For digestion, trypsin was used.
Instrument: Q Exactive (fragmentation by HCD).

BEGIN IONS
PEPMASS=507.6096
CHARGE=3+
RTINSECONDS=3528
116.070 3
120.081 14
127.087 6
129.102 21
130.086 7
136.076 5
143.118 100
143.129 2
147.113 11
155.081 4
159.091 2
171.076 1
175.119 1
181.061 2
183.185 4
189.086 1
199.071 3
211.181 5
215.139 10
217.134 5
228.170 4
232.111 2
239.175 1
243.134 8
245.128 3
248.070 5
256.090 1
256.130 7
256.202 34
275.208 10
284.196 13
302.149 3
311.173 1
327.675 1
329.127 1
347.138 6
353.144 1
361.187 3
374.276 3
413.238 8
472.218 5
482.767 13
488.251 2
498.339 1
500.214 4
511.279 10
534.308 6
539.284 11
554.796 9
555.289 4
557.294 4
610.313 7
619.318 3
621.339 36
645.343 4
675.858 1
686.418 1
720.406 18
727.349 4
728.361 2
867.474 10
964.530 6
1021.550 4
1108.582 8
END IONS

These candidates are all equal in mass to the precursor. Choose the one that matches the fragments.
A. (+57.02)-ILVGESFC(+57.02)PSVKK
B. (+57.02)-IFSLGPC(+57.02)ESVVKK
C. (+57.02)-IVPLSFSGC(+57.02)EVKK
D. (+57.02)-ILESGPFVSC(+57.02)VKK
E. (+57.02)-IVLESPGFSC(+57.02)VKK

The answer is (+57.02)-ILESGPFVSC(+57.02)VKK, option D. Tally of matched b and y ions: 6 for A, 4 for B, 4 for C, 19 for D and 7 for E.

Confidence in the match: highly likely, 85%
Fragment ions: 147.113 y1, 275.208 y2, 374.276 y3, 534.308 y4, 621.339 y5, 311.173 y5(2+), 720.406 y6, 867.474 y7, 964.530 y8, 482.767 y8(2+), 1021.550 y9, 511.279 y9(2+), 1108.582 y10, 554.796 y10(2+), 619.318 y11(2+), 675.858 y12(2+), 284.196 b2, 413.238 b3, 557.294 b5, 129.102 y1-H2O, 130.086 y1-NH3, 610.313 y11-H2O(2+), 539.284 b5-H2O, 143.118 a1, 256.202 a2, 127.087 int. GP-CO, 155.081 int. GP, 215.139 int. LE-CO, 217.134 int. PF-CO, 228.170 int. VK, 243.134 int. LE, 245.128 int. PF, 248.070 int. SC(+57.02), 302.149 int. GPF, 329.127 int. VSC(+57.02)-H2O, 347.138 int. VSC(+57.02), 120.081 imm F